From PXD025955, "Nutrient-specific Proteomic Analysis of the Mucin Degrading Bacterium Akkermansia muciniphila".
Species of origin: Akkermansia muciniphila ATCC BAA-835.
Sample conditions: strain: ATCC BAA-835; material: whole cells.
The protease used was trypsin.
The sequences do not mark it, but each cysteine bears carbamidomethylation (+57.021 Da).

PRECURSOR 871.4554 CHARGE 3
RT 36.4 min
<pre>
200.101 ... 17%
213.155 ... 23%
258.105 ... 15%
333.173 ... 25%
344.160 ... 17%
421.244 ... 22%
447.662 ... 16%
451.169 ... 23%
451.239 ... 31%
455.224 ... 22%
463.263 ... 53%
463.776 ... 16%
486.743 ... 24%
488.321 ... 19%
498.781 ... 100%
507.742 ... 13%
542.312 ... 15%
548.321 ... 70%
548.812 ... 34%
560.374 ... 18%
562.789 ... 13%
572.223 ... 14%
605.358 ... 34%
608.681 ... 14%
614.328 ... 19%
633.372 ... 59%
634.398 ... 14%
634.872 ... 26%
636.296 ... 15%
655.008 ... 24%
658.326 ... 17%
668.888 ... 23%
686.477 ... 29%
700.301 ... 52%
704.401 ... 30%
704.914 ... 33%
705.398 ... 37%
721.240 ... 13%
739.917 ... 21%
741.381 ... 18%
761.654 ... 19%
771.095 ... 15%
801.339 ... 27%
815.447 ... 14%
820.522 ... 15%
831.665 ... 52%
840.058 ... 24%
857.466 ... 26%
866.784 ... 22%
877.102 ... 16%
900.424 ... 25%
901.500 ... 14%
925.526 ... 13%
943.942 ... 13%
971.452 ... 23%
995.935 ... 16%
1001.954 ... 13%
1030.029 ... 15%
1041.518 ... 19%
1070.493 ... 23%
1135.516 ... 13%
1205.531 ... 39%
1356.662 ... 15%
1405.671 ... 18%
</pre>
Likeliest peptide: M[Oxidation]PAIIAGAAIAVLGAAAYAVTGYM[Oxidation]GEK (prob. 90%)
Molecular formula: C117H190N28O35S2 | Share of listed intensity explained: 14% | Cleavages seen: 7 of 26 | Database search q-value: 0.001 | Neutral mass: 2611.344 Da
What each peak is: y3 = 333.173, y6-CH4SO = 636.296, y6 = 700.301, y7 = 801.339, y8 = 900.424, b10 = 925.526, y9 = 971.452, y11 = 1205.531